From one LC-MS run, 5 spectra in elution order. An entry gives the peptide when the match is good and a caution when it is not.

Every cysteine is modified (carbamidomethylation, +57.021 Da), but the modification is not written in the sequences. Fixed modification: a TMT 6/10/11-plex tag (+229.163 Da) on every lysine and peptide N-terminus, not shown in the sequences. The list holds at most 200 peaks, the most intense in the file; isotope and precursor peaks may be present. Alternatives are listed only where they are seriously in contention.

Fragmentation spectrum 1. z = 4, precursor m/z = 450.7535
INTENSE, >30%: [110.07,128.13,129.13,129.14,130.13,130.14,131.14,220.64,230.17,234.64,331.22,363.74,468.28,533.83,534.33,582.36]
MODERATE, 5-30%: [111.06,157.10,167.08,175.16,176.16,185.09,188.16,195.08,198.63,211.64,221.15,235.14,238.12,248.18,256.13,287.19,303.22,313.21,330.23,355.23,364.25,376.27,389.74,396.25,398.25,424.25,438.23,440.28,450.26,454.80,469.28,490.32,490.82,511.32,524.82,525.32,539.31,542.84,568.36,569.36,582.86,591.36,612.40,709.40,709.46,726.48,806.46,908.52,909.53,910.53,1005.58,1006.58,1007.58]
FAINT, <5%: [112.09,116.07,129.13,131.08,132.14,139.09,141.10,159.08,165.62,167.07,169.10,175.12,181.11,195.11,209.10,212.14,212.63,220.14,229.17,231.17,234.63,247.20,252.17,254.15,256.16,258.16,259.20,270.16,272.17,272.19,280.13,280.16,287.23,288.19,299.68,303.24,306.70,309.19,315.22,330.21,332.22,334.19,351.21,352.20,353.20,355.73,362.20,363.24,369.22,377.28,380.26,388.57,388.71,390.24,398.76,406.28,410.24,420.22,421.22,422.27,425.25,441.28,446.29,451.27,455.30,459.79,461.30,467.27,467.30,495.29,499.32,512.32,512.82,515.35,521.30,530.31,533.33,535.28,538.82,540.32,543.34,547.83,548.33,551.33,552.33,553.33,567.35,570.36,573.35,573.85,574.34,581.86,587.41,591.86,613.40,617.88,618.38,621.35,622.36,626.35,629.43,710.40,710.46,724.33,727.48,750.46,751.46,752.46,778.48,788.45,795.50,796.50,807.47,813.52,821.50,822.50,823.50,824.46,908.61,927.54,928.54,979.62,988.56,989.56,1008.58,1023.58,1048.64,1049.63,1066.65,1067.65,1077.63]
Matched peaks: 110.07: immonium H; 112.09: immonium R-NH3; 128.13: tag reporter; 129.13: tag reporter; 129.13: tag reporter; 129.14: tag reporter; 130.13: tag reporter; 130.14: tag reporter; 131.08: internal-SA-CO; 131.14: tag reporter; 132.14: tag reporter isotope; 141.10: internal-AP-CO; 157.10: internal-PS-CO; 159.08: internal-SA; 167.08: internal-PS-H2O; 169.10: internal-AP; 181.11: internal-HA-CO; 185.09: internal-PS; 195.11: internal-PP; 209.10: internal-HA; 230.17: intact tag; 231.17: intact tag isotope; 234.64: b2^2+; 235.14: b2^2+ isotope; 238.12: internal-APS-H2O; 256.13: internal-APS; 270.16: b3^2+; 303.22: a1; 306.70: y3-NH3^2+; 315.22: y3^2+; 331.22: b1; 332.22: b1 isotope; 351.21: internal-PPR; 353.20: b5-H2O^2+; 355.23: y4-NH3^2+; 355.73: y4-NH3^2+ isotope; 362.20: b5^2+; 363.74: y4^2+; 364.25: y4^2+ isotope; 376.27: y1; 377.28: y1 isotope; 388.71: b6-H2O^2+; 398.25: y5-H3PO4^2+; 398.76: y5-H3PO4^2+ isotope; 438.23: y5-H2O^2+; 440.28: a2; 441.28: a2 isotope; 454.80: y6-H3PO4^2+; 455.30: y6-H3PO4^2+ isotope; 468.28: b2; 469.28: b2 isotope; 490.32: y7-H3PO4^2+; 490.82: y7-H3PO4^2+ isotope; 511.32: a3; 512.32: a3 isotope; 515.35: y2-NH3; 521.30: b3-H2O; 533.83: y8-H3PO4^2+; 534.33: y8-H3PO4^2+ isotope; 539.31: b3; 540.32: b3 isotope; 582.36: y9-H3PO4^2+; 582.86: y9-H3PO4^2+ isotope; 612.40: y3-NH3; 613.40: y3-NH3 isotope; 617.88: y10-H3PO4^2+; 618.38: y10-H3PO4^2+ isotope; 629.43: y3; 709.46: y4-NH3; 710.46: y4-NH3 isotope; 726.48: y4; 727.48: y4 isotope; 795.50: y5-H3PO4; 796.50: y5-H3PO4 isotope; 979.62: y7-H3PO4; 988.56: y6-H2O; 989.56: y6-H2O isotope; 1066.65: y8-H3PO4; 1067.65: y8-H3PO4 isotope
Leading candidate: THAPSALS[+79.9663]PPRK
Assignment confidence: near certain, 99%
PTMs: phosphorylation on S8
Monoisotopic mass: 1798.9861 Da
Error: -0.6 ppm
Cleavages seen: 7 of 11
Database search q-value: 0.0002
Neutral mass: 1798.985 Da

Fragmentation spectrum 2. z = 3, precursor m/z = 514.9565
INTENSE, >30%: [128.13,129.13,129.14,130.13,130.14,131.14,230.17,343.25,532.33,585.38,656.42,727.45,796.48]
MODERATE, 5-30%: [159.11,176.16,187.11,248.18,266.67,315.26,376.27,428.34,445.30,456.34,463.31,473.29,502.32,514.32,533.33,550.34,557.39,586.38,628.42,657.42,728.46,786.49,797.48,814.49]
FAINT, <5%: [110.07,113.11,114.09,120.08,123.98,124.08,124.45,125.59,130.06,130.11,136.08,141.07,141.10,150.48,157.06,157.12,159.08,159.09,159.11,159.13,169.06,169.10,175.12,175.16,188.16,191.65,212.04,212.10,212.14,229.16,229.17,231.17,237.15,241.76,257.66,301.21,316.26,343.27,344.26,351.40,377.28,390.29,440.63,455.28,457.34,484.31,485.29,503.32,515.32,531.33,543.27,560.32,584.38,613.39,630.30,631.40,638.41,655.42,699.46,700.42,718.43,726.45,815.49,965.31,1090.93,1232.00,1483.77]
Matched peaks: 128.13: tag reporter; 129.13: tag reporter; 129.14: tag reporter; 130.13: tag reporter; 130.14: tag reporter; 131.14: tag reporter; 141.07: internal-AS-H2O; 159.08: internal-AS; 159.11: internal-SV-CO; 169.10: internal-SV-H2O; 187.11: internal-SV; 230.17: intact tag; 231.17: intact tag isotope; 266.67: y3-H3PO4^2+; 315.26: a1; 316.26: a1 isotope; 343.25: b1; 344.26: b1 isotope; 376.27: y1; 377.28: y1 isotope; 428.34: a2; 445.30: y2-H3PO4; 456.34: b2; 457.34: b2 isotope; 532.33: y3-H3PO4; 533.33: y3-H3PO4 isotope; 543.27: y2; 557.39: a3; 585.38: b3; 586.38: b3 isotope; 628.42: a4; 630.30: y3; 631.40: y4-H3PO4; 638.41: b4-H2O; 656.42: b4; 657.42: b4 isotope; 699.46: a5; 718.43: y5-H3PO4; 727.45: b5; 728.46: b5 isotope; 786.49: a6; 796.48: b6-H2O; 797.48: b6-H2O isotope; 814.49: b6; 815.49: b6 isotope
Leading candidate: LLEAASVSS[+79.9663]K
Assignment confidence: likely, 75%
Lower-ranked matches: LLEAASVS[+79.9663]SK [long shot, 20%]
The fragments leave the site open.
Neutral mass: 1541.848 Da

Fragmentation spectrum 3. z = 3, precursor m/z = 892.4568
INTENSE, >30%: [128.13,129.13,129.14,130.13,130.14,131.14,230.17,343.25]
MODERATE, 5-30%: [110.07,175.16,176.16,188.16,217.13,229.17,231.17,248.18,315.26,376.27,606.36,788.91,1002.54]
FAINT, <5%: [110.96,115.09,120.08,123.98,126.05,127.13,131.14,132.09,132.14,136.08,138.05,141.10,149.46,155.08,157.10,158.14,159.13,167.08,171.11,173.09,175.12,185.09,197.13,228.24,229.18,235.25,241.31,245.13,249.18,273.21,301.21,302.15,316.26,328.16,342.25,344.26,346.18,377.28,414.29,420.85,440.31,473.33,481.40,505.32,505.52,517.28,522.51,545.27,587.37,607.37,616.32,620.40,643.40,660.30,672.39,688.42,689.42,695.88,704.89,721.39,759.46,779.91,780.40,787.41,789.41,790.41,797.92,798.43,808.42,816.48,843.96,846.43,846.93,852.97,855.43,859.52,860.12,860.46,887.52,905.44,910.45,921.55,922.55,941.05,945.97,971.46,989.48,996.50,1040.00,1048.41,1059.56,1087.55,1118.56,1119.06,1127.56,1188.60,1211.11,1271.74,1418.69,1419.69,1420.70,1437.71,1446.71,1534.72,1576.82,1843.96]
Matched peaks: 120.08: immonium F; 127.13: tag reporter; 128.13: tag reporter; 129.13: tag reporter; 129.14: tag reporter; 130.13: tag reporter; 130.14: tag reporter; 131.14: tag reporter; 131.14: tag reporter; 132.14: tag reporter isotope; 230.17: intact tag; 231.17: intact tag isotope; 315.26: a1; 316.26: a1 isotope; 328.16: internal-PFT-H2O; 343.25: b1; 344.26: b1 isotope; 346.18: internal-PFT; 376.27: y1; 377.28: y1 isotope; 440.31: b2; 505.32: y2; 545.27: internal-PFTAGA; 587.37: b3; 606.36: y3; 607.37: y3 isotope; 672.39: internal-GEQK; 688.42: b4; 695.88: y8-H3PO4^2+; 721.39: y4; 759.46: b5; 788.91: y10-H3PO4^2+; 789.41: y10-H3PO4^2+ isotope; 790.41: y5-H3PO4; 816.48: b6; 859.52: a7; 887.52: b7; 905.44: y6-H3PO4; 1576.82: y10-H3PO4
Leading candidate: LPFTAGANGEQKDS[+79.9663]DTEK
Assignment confidence: near certain, 99%
PTMs: phosphorylation on S14
Monoisotopic mass: 2674.3460 Da
Error: +1.0 ppm
Cleavages seen: 11 of 17
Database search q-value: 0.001
Neutral mass: 2674.349 Da

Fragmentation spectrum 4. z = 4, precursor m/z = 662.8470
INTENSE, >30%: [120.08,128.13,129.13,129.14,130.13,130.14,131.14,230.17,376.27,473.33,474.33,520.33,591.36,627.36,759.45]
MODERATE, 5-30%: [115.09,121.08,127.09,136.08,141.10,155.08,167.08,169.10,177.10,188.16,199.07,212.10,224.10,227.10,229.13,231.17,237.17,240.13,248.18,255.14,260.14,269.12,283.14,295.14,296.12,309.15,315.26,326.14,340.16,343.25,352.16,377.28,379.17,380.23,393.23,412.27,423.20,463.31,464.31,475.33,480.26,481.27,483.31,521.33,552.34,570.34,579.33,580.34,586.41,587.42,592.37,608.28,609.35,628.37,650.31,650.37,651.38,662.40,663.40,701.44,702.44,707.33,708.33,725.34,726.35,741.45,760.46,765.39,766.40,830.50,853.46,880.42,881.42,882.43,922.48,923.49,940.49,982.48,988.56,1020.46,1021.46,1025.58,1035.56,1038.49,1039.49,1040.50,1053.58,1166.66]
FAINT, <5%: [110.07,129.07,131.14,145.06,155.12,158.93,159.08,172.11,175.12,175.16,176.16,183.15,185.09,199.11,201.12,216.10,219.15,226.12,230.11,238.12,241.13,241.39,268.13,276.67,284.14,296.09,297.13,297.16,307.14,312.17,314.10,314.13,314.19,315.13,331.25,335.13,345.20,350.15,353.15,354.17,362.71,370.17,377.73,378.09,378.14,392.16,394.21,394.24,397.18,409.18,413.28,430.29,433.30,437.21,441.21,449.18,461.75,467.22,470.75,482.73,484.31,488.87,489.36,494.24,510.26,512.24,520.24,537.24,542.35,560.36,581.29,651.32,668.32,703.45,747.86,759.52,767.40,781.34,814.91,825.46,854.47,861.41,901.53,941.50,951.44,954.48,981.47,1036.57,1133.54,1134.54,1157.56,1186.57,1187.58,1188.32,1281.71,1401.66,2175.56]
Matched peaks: 128.13: tag reporter; 129.13: tag reporter; 129.14: tag reporter; 130.13: tag reporter; 130.14: tag reporter; 131.14: tag reporter; 131.14: tag reporter; 212.10: internal-GGP; 216.10: internal-ASG; 230.11: internal-ASA; 230.17: intact tag; 231.17: intact tag isotope; 240.13: internal-AAP; 269.12: internal-GGPG; 283.14: internal-PGGA; 284.14: internal-PGGA isotope; 296.12: internal-PES-H2O; 297.13: internal-PES-H2O isotope; 297.16: internal-PAAG; 314.13: internal-PES; 315.26: a1; 343.25: b1; 370.17: internal-PGGAS; 376.27: y1; 377.28: y1 isotope; 380.23: y6^2+; 412.27: b2-H3PO4; 413.28: b2-H3PO4 isotope; 441.21: internal-PGGASA; 463.31: y2; 464.31: y2 isotope; 483.31: b3-H3PO4; 484.31: b3-H3PO4 isotope; 520.33: y3; 521.33: y3 isotope; 570.34: b4-H3PO4; 581.29: b3; 591.36: y4; 592.37: y4 isotope; 627.36: b5-H3PO4; 628.37: b5-H3PO4 isotope; 650.31: b4-H2O; 651.32: b4-H2O isotope; 668.32: b4; 707.33: b5-H2O; 708.33: b5-H2O isotope; 725.34: b5; 726.35: b5 isotope; 741.45: y6-H2O; 759.45: y6; 760.46: y6 isotope; 830.50: y7; 853.46: b7-H3PO4; 854.47: b7-H3PO4 isotope; 901.53: y8; 940.49: b8-H3PO4; 941.50: b8-H3PO4 isotope; 951.44: b7; 988.56: y9; 1020.46: b8-H2O; 1021.46: b8-H2O isotope; 1053.58: b9-H3PO4; 1133.54: b9-H2O; 1134.54: b9-H2O isotope; 1166.66: b10-H3PO4
Leading candidate: IS[+79.9663]ASGPESLLGGPGGASAAPAAGSK
Assignment confidence: near certain, 99%
PTMs: phosphorylation on S2
Monoisotopic mass: 2647.3624 Da
Error: -1.3 ppm
Cleavages seen: 13 of 24
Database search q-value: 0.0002
Neutral mass: 2647.359 Da

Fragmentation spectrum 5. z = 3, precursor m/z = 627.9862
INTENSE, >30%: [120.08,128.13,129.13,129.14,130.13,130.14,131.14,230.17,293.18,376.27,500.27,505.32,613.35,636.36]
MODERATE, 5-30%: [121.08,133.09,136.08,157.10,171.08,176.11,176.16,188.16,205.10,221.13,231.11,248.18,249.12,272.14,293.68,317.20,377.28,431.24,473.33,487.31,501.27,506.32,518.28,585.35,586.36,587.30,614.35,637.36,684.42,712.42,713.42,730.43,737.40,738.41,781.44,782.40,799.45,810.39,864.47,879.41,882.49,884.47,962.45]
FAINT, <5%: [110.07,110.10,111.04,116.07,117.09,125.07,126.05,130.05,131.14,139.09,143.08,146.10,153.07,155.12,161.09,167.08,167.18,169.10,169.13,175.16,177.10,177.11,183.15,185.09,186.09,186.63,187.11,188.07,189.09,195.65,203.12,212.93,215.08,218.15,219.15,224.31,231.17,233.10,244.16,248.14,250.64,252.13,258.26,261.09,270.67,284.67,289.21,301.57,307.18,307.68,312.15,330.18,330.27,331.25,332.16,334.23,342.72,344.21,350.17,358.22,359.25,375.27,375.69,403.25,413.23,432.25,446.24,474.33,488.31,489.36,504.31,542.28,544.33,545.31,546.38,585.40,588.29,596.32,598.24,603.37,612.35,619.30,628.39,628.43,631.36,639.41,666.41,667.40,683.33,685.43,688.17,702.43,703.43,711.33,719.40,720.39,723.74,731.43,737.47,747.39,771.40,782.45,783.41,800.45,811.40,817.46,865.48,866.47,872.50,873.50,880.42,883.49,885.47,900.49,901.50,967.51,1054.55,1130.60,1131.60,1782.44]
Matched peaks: 120.08: immonium F; 121.08: immonium F isotope; 128.13: tag reporter; 129.13: tag reporter; 129.14: tag reporter; 130.13: tag reporter; 130.14: tag reporter; 131.14: tag reporter; 131.14: tag reporter; 161.09: internal-ST-CO; 169.10: internal-VS-H2O; 171.08: internal-ST-H2O; 187.11: internal-VS; 189.09: internal-ST; 205.10: internal-TM-CO; 215.08: internal-TM-H2O; 221.13: internal-TF-CO; 230.17: intact tag; 231.11: internal-TF-H2O; 231.17: intact tag isotope; 233.10: internal-TM; 244.16: y2-H2O^2+; 249.12: internal-TF; 261.09: internal-ME; 289.21: a1; 317.20: b1; 332.16: internal-TFT-H2O; 350.17: internal-TFT; 359.25: y1-NH3; 376.27: y1; 377.28: y1 isotope; 403.25: a2; 413.23: b2-H2O; 431.24: b2; 432.25: b2 isotope; 487.31: y2-H2O; 488.31: y2-H2O isotope; 500.27: b3-H3PO4; 501.27: b3-H3PO4 isotope; 505.32: y2; 506.32: y2 isotope; 598.24: b3; 613.35: b4-H3PO4; 614.35: b4-H3PO4 isotope; 636.36: y3; 637.36: y3 isotope; 683.33: a4; 711.33: b4; 712.42: b5-H3PO4; 713.42: b5-H3PO4 isotope; 719.40: y4-H2O; 737.40: y4; 738.41: y4 isotope; 782.40: a5; 783.41: a5 isotope; 799.45: b6-H3PO4; 800.45: b6-H3PO4 isotope; 810.39: b5; 811.40: b5 isotope; 866.47: y5-H2O; 879.41: b6-H2O; 880.42: b6-H2O isotope; 884.47: y5; 885.47: y5 isotope; 900.49: b7-H3PO4; 901.50: b7-H3PO4 isotope; 967.51: y6-H2O; 1054.55: y7-H2O
Leading candidate: SNS[+79.9663]LVSTFTMEK
Assignment confidence: near certain, 99%
PTMs: phosphorylation on S3
Monoisotopic mass: 1880.9361 Da
Error: +0.4 ppm
Cleavages seen: 10 of 11
Neutral mass: 1880.937 Da

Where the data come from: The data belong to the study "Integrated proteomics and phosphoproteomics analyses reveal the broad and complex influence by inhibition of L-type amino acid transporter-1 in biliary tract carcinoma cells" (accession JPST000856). Sample: Homo sapiens. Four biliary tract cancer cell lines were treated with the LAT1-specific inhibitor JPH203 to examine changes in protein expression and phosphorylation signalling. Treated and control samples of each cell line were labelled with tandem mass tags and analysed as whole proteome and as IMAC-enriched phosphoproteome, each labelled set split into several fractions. Sample conditions: strain: KKU-213; material: biliary tract cancer cells; extract: IMAC phosphopeptide enrichment. The enzyme used for digestion was trypsin. What were the spectra measured on? Q Exactive.